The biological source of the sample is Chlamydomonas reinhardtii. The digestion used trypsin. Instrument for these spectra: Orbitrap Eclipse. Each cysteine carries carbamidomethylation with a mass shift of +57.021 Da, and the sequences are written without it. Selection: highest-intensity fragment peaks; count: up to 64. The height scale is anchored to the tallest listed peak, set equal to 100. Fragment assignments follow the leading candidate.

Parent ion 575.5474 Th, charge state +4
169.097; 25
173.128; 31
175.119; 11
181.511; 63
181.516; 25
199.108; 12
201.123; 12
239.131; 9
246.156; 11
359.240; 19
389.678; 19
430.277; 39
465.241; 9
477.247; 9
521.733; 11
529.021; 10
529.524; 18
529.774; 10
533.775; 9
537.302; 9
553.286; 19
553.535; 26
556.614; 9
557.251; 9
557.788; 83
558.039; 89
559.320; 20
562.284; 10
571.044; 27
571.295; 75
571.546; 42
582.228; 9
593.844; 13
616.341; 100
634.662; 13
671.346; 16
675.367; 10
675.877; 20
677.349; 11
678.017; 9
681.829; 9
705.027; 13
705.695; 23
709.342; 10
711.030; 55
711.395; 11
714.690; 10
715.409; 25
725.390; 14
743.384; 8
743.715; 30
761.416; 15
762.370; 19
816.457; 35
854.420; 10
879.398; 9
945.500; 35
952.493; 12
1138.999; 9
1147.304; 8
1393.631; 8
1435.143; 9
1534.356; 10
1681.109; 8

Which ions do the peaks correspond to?
175.119 y1 +R; 246.156 y2 +A; 359.240 y3 +L; 430.277 y4 +A; 559.320 y5 +E; 616.341 y6 +G; 715.409 y7 +V; 816.457 y8 +T; 945.500 y9 +E; 537.302 y10++ +K; 593.844 y11++ +L; 761.416 y14++ +TAY; 634.662 y18+++; 677.349 y19+++ +Q; 711.030 y20+++ +T; 743.384 y21+++ +P; 557.788 y21++++; 169.097 b2 +AP; 389.678 b8++; 879.398 b9 +T; 557.251 b11++ +AY; 571.044 precursor-H2O++++; 571.295 precursor-NH3++++; 173.128 internal TV-CO; 199.108 internal PT; 201.123 internal TV; 558.039 y21++++ M+1; 571.546 precursor-NH3++++ M+1

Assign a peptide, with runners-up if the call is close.
APTQAGHDTAYLKETVGEALAR - 0.99